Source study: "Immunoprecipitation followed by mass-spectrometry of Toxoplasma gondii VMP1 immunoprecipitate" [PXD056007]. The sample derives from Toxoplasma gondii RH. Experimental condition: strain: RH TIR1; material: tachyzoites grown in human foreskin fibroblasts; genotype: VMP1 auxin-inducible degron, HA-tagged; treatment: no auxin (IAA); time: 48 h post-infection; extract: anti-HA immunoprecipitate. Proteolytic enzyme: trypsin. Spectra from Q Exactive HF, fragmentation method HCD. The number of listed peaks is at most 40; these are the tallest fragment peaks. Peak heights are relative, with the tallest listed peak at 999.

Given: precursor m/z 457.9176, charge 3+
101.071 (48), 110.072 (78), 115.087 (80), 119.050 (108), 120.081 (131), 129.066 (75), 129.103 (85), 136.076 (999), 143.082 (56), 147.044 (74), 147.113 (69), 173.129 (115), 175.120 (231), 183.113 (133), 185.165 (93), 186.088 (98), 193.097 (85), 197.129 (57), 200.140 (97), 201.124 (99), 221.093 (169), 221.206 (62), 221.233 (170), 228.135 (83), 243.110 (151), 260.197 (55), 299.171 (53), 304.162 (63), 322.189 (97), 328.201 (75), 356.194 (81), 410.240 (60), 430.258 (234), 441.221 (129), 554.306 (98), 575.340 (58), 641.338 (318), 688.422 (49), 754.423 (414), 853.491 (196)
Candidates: {"YGANLVLSIHER": "99%"}
Calculated mass: 1370.7306 Da
Error: +0.2 ppm
Share of listed intensity explained: 70%
Taxon: Toxoplasma gondii
Neutral mass: 1370.731 Da
Residues whose order the peaks leave open: Y1-G2, A3-L5
Peak assignments: 136.076 (imm(Y)), 754.423 (y6), 641.338 (y5), 175.120 (y1), 853.491 (y7), 221.093 (b2), 243.110 (internal GAN), 183.113 (internal LS-H2O), 441.221 (y3), 173.129 (internal LS-CO), 201.124 (internal LS), 186.088 (internal AN), 554.306 (y4), 200.140 (internal NL-CO), 193.097 (a2), 228.135 (internal NL), 356.194 (internal GANL), 110.072 (imm(H)), 129.066 (internal GA), 304.162 (y2), 299.171 (internal ANL), 101.071 (internal GA-CO)